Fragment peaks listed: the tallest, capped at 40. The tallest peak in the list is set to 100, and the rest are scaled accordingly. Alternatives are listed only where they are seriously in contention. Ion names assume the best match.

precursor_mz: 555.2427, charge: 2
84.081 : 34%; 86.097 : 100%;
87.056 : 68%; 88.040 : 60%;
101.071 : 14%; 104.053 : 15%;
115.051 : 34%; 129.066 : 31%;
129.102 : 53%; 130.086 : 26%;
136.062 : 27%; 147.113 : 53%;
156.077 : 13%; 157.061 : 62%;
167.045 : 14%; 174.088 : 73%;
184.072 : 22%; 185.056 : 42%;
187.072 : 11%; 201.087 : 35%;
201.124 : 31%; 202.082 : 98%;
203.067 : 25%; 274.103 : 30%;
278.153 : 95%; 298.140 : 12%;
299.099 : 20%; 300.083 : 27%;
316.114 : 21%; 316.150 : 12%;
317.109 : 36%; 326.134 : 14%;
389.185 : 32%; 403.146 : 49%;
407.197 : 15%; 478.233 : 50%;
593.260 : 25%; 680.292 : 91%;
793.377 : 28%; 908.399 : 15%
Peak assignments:
- immonium K-NH3, 84.081
- immonium L/I, 86.097
- a1, 87.056
- immonium D, 88.040
- immonium M, 104.053
- y1-H2O, 129.102
- y1-NH3, 130.086
- y1, 147.113
- a2, 174.088
- b2-H2O, 184.072
- b2-NH3, 185.056
- DA internal, 187.072
- AE internal, 201.087
- IS internal, 201.124
- b2, 202.082
- SD internal, 203.067
- SDA internal, 274.103
- y2, 278.153
- SDI-H2O internal, 298.140
- b3-H2O, 299.099
- b3-NH3, 300.083
- DAE internal, 316.114
- SDI internal, 316.150
- b3, 317.109
- y3-H2O, 389.185
- SDAE internal, 403.146
- y3, 407.197
- y4, 478.233
- y5, 593.260
- y6, 680.292
- y7, 793.377
- y8, 908.399
Call: NSDISDAEMK - 99%
Modified residues: none
Elemental formula: C43H72N12O20S
Precursor mass error: +0.2 ppm
Matched intensity: 86%
Backbone bonds with an ion: 8 of 9
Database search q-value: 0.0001
Measured neutral mass: 1108.471 Da
Stretches of unproven order: N1-S2

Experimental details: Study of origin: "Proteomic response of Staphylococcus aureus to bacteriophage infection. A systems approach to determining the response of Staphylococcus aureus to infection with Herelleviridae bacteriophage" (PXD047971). Sample: Staphylococcus aureus. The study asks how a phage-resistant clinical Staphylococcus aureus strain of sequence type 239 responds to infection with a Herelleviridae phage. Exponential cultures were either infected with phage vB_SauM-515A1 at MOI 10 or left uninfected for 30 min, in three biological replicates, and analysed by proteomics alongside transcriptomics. Conditions of this sample: strain: SA191REV (sequence type 239); material: cells; medium: LB. For digestion, trypsin was used. MS instrument: Q Exactive HF.